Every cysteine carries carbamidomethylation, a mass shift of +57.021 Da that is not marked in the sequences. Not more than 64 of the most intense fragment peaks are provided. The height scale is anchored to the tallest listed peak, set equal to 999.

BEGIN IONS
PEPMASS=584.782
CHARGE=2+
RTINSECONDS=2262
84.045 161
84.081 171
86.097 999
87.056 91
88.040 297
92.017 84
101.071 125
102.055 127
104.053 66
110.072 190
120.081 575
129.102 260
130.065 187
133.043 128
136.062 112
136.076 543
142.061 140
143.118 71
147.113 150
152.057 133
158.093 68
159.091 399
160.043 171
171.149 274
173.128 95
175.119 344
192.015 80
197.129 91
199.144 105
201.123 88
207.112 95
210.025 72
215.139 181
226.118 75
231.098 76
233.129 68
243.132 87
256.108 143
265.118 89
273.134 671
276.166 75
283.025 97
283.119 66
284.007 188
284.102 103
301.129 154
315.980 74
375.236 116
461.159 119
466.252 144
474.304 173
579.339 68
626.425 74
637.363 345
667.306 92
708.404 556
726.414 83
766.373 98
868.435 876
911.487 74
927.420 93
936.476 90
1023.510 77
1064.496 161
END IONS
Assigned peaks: a1 at 87.06, immonium C(cam) at 133.04, immonium Y at 136.08, y1-NH3 at 158.09, immonium W at 159.09, y1 at 175.12, a2 at 273.13, y2 at 276.17, b2-H2O at 283.12, b2-NH3 at 284.10, b2 at 301.13, y3 at 375.24, b3 at 461.16, y4 at 474.30, y5 at 637.36, y6 at 708.40, y7 at 868.44
Candidate peptides:
- NWCAYVVTR, 0.99
Formula: C52H77N15O14S
Intensity explained: 41%
Backbone bonds with an ion: 7 of 8
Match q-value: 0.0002
Taxon: Homo sapiens
Neutral mass: 1167.549 Da
Residues whose order the peaks leave open: N1-W2

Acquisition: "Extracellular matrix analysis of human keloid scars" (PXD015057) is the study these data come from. Taxon: Homo sapiens. Sample conditions: material: dermis (de-epithelialized skin); extract: 0.5 M sodium chloride (loosely bound ECM fraction). Protein digestion was performed with trypsin. Spectra from Q Exactive.